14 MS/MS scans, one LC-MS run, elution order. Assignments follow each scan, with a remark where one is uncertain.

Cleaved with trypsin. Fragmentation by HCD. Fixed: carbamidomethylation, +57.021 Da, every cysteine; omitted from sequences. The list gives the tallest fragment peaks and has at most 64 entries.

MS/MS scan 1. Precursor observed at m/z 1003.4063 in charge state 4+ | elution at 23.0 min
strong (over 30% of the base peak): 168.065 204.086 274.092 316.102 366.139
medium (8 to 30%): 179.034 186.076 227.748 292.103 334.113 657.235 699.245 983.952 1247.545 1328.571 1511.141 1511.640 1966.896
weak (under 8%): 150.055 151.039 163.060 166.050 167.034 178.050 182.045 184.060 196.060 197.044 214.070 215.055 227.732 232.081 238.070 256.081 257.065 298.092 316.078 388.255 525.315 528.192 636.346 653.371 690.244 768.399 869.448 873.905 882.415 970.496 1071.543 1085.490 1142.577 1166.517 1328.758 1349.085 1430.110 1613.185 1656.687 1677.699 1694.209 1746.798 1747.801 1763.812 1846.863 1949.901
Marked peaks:
| m/z | ion |
|---|---|
| 388.255 | y4+ |
| 525.315 | y5+ |
| 653.371 | y6+ |
| 768.399 | y7+ |
| 869.448 | y8+ |
| 970.496 | y9+ |
| 1071.543 | y10+ |
| 1142.577 | y11+ |
| 636.346 | y6-NH3+ |
| 168.065 | HexNAc-2H2O |
| 186.076 | HexNAc-H2O |
| 204.086 | HexNAc |
| 274.092 | NeuAc-H2O |
| 292.103 | NeuAc |
| 366.139 | HexHexNAc |
| 528.192 | Hex2HexNAc |
| 657.235 | HexHexNAcNeuAc |
| 882.415 | Y0++ |
| 983.952 | Y1++ |
| 1085.490 | Y2++ |
| 1166.517 | Y3++ |
| 1247.545 | Y4++ |
| 1328.571 | Y5++ |
| 1763.812 | Y0+ |
| 1966.896 | Y1+ |
Likeliest peptide: DAGYTN[+2245.7990]ATTTDQHGLAK selected as M+1
Confidence: 0.90

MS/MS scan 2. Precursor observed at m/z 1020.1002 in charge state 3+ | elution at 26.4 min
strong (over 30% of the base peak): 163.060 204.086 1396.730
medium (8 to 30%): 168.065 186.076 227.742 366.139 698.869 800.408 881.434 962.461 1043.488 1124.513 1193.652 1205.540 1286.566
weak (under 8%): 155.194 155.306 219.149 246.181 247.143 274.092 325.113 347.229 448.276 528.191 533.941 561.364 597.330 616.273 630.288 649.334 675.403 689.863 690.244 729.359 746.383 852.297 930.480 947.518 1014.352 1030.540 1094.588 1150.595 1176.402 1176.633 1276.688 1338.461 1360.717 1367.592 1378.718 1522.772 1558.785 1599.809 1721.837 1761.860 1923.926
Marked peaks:
| m/z | ion |
|---|---|
| 246.181 | y2+ |
| 347.229 | y3+ |
| 448.276 | y4+ |
| 561.364 | y5+ |
| 675.403 | y6+ |
| 947.518 | y9+ |
| 1094.588 | y10+ |
| 247.143 | b2+ |
| 746.383 | b7+ |
| 616.273 | b6-NH3+ |
| 729.359 | b7-NH3+ |
| 219.149 | a2+ |
| 168.065 | HexNAc-2H2O |
| 186.076 | HexNAc-H2O |
| 204.086 | HexNAc |
| 366.139 | HexHexNAc |
| 528.191 | Hex2HexNAc |
| 533.941 | Y2+++ |
| 597.330 | Y0++ |
| 698.869 | Y1++ |
| 800.408 | Y2++ |
| 881.434 | Y3++ |
| 962.461 | Y4++ |
| 1043.488 | Y5++ |
| 1193.652 | Y0+ |
| 1396.730 | Y1+ |
| 1599.809 | Y2+ |
| 1761.860 | Y3+ |
| 1923.926 | Y4+ |
Likeliest peptide: VFGSQN[+1864.6342]LTTVK
Confidence: 0.90

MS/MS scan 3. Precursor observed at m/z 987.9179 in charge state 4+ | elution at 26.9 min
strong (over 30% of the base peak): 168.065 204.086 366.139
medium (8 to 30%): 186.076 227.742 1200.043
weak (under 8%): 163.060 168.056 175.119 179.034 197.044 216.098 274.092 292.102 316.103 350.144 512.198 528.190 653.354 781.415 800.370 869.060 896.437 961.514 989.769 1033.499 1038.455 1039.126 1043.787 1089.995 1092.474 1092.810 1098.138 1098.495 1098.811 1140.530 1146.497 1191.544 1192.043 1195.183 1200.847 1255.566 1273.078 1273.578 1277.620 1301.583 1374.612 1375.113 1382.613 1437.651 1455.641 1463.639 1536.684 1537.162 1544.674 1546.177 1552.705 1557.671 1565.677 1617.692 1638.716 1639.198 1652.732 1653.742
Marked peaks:
| m/z | ion |
|---|---|
| 175.119 | y1+ |
| 653.354 | y5+ |
| 781.415 | y6+ |
| 896.437 | y7+ |
| 1033.499 | y8+ |
| 1277.620 | y10+ |
| 1437.651 | y11+ |
| 1652.732 | y13+ |
| 216.098 | b2+ |
| 1146.497 | b10-NH3+ |
| 168.065 | HexNAc-2H2O |
| 186.076 | HexNAc-H2O |
| 204.086 | HexNAc |
| 366.139 | HexHexNAc |
| 512.198 | HexHexNAcFuc |
| 528.190 | Hex2HexNAc |
| 800.370 | Y1+++ |
| 1200.043 | Y1++ |
| 1273.078 | Y1+Fuc++ |
| 1301.583 | Y2++ |
| 1374.612 | Y2+Fuc++ |
| 1382.613 | Y3++ |
| 1463.639 | Y4++ |
| 1544.674 | Y5++ |
| 1273.578 | Y1+Fuc++ 13C |
| 1375.113 | Y2+Fuc++ 13C |
| 1653.742 | y13+ 13C |
Likeliest peptide: SQTNLTNCPFHDQPHLMR carrying about 1753 Da of N-glycan of unsettled composition
Confidence: 0.90

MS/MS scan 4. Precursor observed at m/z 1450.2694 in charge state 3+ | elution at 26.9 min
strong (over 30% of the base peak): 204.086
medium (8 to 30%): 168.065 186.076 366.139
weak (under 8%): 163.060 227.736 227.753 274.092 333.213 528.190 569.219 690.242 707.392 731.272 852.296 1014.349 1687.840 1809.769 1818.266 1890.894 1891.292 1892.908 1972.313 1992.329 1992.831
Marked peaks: nothing assigned
Likeliest peptide: unassigned

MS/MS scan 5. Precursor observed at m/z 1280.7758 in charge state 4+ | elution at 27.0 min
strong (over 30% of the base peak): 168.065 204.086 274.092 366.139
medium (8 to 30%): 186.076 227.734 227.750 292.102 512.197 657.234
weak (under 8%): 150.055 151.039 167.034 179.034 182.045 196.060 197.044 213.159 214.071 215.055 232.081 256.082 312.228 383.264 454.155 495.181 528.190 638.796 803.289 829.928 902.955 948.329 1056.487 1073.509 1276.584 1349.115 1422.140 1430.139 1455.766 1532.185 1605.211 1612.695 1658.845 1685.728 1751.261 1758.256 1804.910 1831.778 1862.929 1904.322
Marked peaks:
| m/z | ion |
|---|---|
| 1073.509 | y10+ |
| 213.159 | b2+ |
| 312.228 | b3+ |
| 383.264 | b4+ |
| 1056.487 | y10-NH3+ |
| 168.065 | HexNAc-2H2O |
| 186.076 | HexNAc-H2O |
| 204.086 | HexNAc |
| 274.092 | NeuAc-H2O |
| 292.102 | NeuAc |
| 366.139 | HexHexNAc |
| 512.197 | HexHexNAcFuc |
| 528.190 | Hex2HexNAc |
| 657.234 | HexHexNAcNeuAc |
| 829.928 | Y1++ |
| 902.955 | Y1+Fuc++ |
| 1455.766 | Y0+ |
| 1658.845 | Y1+ |
| 1804.910 | Y1+Fuc+ |
Likeliest peptide: VLVAPPSEEAN[+3663.2856]TTK selected as M+1
Confidence: 0.90

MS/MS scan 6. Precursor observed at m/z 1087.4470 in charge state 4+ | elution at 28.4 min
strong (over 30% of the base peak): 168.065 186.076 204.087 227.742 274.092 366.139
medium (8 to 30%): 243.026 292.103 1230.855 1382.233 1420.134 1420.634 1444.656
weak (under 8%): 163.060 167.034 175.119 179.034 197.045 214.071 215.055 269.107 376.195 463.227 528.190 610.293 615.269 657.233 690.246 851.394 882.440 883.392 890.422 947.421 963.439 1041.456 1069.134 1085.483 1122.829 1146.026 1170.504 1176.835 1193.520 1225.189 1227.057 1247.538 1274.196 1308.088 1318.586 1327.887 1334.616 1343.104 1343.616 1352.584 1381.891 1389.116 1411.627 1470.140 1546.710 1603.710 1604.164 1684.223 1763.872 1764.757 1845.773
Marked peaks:
| m/z | ion |
|---|---|
| 175.119 | y1+ |
| 376.195 | y4+ |
| 463.227 | y5+ |
| 610.293 | y6+ |
| 883.392 | y9+ |
| 1041.456 | y11+ |
| 1170.504 | y12+ |
| 269.107 | b2+ |
| 615.269 | b5+ |
| 851.394 | b7+ |
| 947.421 | b8-H2O+ |
| 168.065 | HexNAc-2H2O |
| 186.076 | HexNAc-H2O |
| 204.087 | HexNAc |
| 274.092 | NeuAc-H2O |
| 292.103 | NeuAc |
| 366.139 | HexHexNAc |
| 528.190 | Hex2HexNAc |
| 657.233 | HexHexNAcNeuAc |
| 1122.829 | Y4+++ |
| 1176.835 | Y5+++ |
| 1318.586 | Y0++ |
| 1420.134 | Y1++ |
| 1764.757 | Y5++ |
| 1420.634 | Y1++ 13C |
Likeliest peptide: MHQAFHVN[+1710.5977]ATVTEEGTGSEFSGSGR
Confidence: 0.90

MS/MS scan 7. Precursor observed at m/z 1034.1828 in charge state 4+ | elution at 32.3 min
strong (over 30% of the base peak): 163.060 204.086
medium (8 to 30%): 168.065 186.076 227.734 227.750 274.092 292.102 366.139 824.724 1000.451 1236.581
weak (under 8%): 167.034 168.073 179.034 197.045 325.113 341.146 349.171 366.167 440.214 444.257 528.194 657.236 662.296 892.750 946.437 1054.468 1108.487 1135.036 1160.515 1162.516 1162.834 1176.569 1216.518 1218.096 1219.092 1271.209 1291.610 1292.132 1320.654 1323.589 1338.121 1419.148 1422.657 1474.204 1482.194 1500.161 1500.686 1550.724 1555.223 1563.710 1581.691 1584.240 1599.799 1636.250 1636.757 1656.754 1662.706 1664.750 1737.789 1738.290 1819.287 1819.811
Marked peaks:
| m/z | ion |
|---|---|
| 349.171 | y3+ |
| 1160.515 | y10+ |
| 1323.589 | y11+ |
| 662.296 | y11++ |
| 1422.657 | y12+ |
| 1550.724 | y13+ |
| 168.065 | HexNAc-2H2O |
| 186.076 | HexNAc-H2O |
| 204.086 | HexNAc |
| 366.139 | HexHexNAc |
| 528.194 | Hex2HexNAc |
| 824.724 | Y1+++ |
| 946.437 | Y3+++ |
| 1000.451 | Y4+++ |
| 1054.468 | Y5+++ |
| 1135.036 | Y0++ |
| 1236.581 | Y1++ |
| 1338.121 | Y2++ |
| 1419.148 | Y3++ |
| 1500.161 | Y4++ |
Likeliest peptide: AGVNYTLQVYPDEGYHISDK plus an N-glycan near 1865 Da; its composition is open
Confidence: 0.90

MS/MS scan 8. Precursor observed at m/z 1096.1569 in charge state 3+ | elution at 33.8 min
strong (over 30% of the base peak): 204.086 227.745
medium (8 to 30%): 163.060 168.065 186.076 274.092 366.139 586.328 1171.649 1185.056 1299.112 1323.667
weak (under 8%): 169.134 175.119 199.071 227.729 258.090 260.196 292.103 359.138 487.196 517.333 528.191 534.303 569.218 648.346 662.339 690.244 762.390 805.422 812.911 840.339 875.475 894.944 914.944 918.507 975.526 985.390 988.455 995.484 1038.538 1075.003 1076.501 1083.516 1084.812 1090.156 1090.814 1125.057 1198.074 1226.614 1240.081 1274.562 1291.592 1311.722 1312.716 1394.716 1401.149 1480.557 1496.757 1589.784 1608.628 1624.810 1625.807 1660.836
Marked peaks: nothing assigned
Likeliest peptide: no reliable match

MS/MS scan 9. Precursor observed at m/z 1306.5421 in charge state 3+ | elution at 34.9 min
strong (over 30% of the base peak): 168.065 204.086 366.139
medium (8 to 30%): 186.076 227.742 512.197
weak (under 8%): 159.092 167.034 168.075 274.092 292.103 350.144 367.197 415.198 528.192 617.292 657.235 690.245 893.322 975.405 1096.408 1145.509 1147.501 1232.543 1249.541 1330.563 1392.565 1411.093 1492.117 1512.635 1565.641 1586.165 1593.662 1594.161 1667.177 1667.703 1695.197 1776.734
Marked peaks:
| m/z | ion |
|---|---|
| 367.197 | y3+ |
| 617.292 | y5+ |
| 975.405 | y8+ |
| 1145.509 | y10+ |
| 1232.543 | y11+ |
| 1392.565 | y12+ |
| 415.198 | b3+ |
| 168.065 | HexNAc-2H2O |
| 186.076 | HexNAc-H2O |
| 204.086 | HexNAc |
| 366.139 | HexHexNAc |
| 528.192 | Hex2HexNAc |
| 1147.501 | Y1++ |
| 1411.093 | Y4++ |
| 1492.117 | Y5++ |
| 159.092 | imm(W) |
Likeliest peptide: LDWLGNCSGLNDESYGYK, glycosylated (about 1826 Da of glycan, composition uncertain), taking the precursor as the M+1 isotope peak
Confidence: 0.90

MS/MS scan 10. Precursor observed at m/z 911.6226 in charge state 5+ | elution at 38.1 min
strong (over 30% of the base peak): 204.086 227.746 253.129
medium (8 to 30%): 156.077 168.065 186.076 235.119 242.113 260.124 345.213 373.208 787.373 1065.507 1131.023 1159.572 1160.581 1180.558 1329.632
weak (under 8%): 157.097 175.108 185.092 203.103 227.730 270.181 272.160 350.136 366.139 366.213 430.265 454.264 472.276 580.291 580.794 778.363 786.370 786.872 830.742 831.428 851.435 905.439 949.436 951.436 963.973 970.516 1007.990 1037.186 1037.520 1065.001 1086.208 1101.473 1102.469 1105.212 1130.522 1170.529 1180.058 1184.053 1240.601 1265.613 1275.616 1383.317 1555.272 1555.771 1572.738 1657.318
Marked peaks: nothing assigned
Likeliest peptide: no confident match

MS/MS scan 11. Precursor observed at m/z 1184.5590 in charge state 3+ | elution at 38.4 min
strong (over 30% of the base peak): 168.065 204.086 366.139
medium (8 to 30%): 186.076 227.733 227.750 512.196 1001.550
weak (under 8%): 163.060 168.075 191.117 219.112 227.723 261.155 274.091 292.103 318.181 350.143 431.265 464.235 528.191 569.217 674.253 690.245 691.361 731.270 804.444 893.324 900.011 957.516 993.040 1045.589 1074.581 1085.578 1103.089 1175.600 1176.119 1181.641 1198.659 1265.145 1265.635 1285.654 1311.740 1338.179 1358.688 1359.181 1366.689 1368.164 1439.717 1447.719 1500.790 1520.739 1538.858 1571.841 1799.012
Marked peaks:
| m/z | ion |
|---|---|
| 261.155 | y2+ |
| 219.112 | b2+ |
| 318.181 | b3+ |
| 431.265 | b4+ |
| 957.516 | b9+ |
| 1085.578 | b10+ |
| 1198.659 | b11+ |
| 1311.740 | b12+ |
| 1538.858 | b14+ |
| 1181.641 | b11-NH3+ |
| 191.117 | a2+ |
| 168.065 | HexNAc-2H2O |
| 186.076 | HexNAc-H2O |
| 204.086 | HexNAc |
| 366.139 | HexHexNAc |
| 512.196 | HexHexNAcFuc |
| 528.191 | Hex2HexNAc |
| 900.011 | Y0++ |
| 1001.550 | Y1++ |
| 1074.581 | Y1+Fuc++ |
| 1103.089 | Y2++ |
| 1176.119 | Y2+Fuc++ |
| 1265.145 | Y4++ |
| 1799.012 | Y0+ |
Likeliest peptide: FAVLANNNLQILNINK carrying about 1753 Da of N-glycan of unsettled composition
Confidence: 0.90

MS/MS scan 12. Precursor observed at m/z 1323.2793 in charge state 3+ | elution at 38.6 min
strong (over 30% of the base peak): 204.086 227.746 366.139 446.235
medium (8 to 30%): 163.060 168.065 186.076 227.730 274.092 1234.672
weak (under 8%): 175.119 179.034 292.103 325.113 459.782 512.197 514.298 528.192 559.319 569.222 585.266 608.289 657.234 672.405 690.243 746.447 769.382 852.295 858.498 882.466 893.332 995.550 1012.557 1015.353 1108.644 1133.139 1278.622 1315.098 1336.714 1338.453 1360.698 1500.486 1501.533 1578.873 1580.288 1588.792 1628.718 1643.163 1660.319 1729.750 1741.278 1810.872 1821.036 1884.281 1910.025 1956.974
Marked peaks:
| m/z | ion |
|---|---|
| 175.119 | y1+ |
| 446.235 | y4+ |
| 559.319 | y5+ |
| 672.405 | y6+ |
| 858.498 | y8+ |
| 769.382 | b9+ |
| 882.466 | b10+ |
| 995.550 | b11+ |
| 1108.644 | b12+ |
| 168.065 | HexNAc-2H2O |
| 186.076 | HexNAc-H2O |
| 204.086 | HexNAc |
| 366.139 | HexHexNAc |
| 528.192 | Hex2HexNAc |
| 1133.139 | Y0++ |
| 1234.672 | Y1++ |
Likeliest peptide: IAQEGGAAALLIANNSVLIPSSR carrying about 1703 Da of N-glycan of unsettled composition
Confidence: 0.90

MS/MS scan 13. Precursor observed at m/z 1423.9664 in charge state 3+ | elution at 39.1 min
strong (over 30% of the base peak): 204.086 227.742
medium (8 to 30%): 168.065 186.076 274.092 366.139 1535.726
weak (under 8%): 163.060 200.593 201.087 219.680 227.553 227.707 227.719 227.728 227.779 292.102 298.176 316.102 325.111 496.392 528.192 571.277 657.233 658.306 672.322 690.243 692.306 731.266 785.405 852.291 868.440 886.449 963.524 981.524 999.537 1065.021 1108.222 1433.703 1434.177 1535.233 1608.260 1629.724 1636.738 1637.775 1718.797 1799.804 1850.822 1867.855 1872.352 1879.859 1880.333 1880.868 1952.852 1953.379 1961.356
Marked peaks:
| m/z | ion |
|---|---|
| 692.306 | y6+ |
| 1867.855 | y18+ |
| 201.087 | b2+ |
| 571.277 | b6+ |
| 672.322 | b7+ |
| 785.405 | b8+ |
| 886.449 | b9+ |
| 999.537 | b10+ |
| 1850.822 | y18-NH3+ |
| 868.440 | b9-H2O+ |
| 981.524 | b10-H2O+ |
| 168.065 | HexNAc-2H2O |
| 186.076 | HexNAc-H2O |
| 204.086 | HexNAc |
| 366.139 | HexHexNAc |
| 528.192 | Hex2HexNAc |
| 1433.703 | Y0++ |
| 1535.233 | Y1++ |
| 1608.260 | Y1+Fuc++ |
| 1879.859 | Y5++ |
| 1535.726 | Y1++ 13C |
Likeliest peptide: AEALGETLTLPGLVSADNGTYTCEAANK carrying about 1404 Da of N-glycan of unsettled composition
Confidence: 0.90

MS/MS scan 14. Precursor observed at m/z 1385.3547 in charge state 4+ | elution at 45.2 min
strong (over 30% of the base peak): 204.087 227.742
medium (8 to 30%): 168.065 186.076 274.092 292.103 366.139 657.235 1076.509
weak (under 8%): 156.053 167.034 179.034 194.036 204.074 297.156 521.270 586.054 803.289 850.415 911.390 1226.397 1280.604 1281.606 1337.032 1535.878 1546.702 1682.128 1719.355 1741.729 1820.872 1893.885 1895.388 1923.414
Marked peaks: nothing assigned
Likeliest peptide: no confident match